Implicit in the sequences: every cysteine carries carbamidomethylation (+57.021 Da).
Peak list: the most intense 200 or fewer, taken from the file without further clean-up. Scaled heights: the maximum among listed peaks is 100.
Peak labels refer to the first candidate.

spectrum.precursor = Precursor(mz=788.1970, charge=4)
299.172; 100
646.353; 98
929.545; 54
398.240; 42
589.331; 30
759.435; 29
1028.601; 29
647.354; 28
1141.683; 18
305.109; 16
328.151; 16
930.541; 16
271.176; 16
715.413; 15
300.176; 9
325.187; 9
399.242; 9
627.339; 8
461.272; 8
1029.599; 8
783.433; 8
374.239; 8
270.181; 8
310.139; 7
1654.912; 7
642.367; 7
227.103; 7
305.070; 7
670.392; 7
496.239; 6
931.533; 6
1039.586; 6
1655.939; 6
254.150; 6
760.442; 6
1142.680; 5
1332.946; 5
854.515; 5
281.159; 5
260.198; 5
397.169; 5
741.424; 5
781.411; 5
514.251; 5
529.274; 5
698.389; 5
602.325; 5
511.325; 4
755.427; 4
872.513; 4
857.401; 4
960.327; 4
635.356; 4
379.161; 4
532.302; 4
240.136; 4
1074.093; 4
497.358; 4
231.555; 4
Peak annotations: 260.198 y2; 374.239 y3; 461.272 y4; 532.302 y5; 589.331 y6; 646.353 y7; 759.435 y8; 872.513 y9; 929.545 y10; 1028.601 y11; 1141.683 y12; 1654.912 y17; 299.172 b3; 398.240 b4; 511.325 b5; 715.413 b7; 1039.586 b11; 741.424 y8-H2O; 854.515 y9-H2O; 281.159 b3-H2O; 698.389 b7-NH3; 271.176 a3; 227.103 int. PE; 254.150 int. PGV; 270.181 int. VIG; 310.139 int. PET-H2O; 325.187 int. PGVA; 328.151 int. PET; 514.251 int. PETSV; 300.176 b3 isotope; 399.242 b4 isotope; 647.354 y7 isotope; 760.442 y8 isotope; 930.541 y10 isotope; 1029.599 y11 isotope; 1142.680 y12 isotope
Candidates, best first: {"NAIVIGFPGVALGASQPETSVLVGLLGGASNIK": "high, 99%"}
Chemical formula: C142H237N37O43
Theoretical neutral mass: 3148.7496 Da
Precursor mass error: +2.9 ppm
Explained intensity: 83%
Bonds covered: 17 of 32
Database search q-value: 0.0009
Protein match: Cytochrome b-c1 complex subunit 2, mitochondrial (SMACR_07797, A0A8S8ZML6)
Residues: 258-290
Organism: Sordaria macrospora
Observed mass: 3148.759 Da
Order taken from the database: N1-I3, G6-F7, P8-A11, L12-Q16, P17-V21, I32-K33

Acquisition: Sample from Sordaria macrospora. Sample details: genotype: wild type; medium: SWG medium. Proteins were subjected to digestion with trypsin. Spectra from Q Exactive HF, fragmentation method HCD.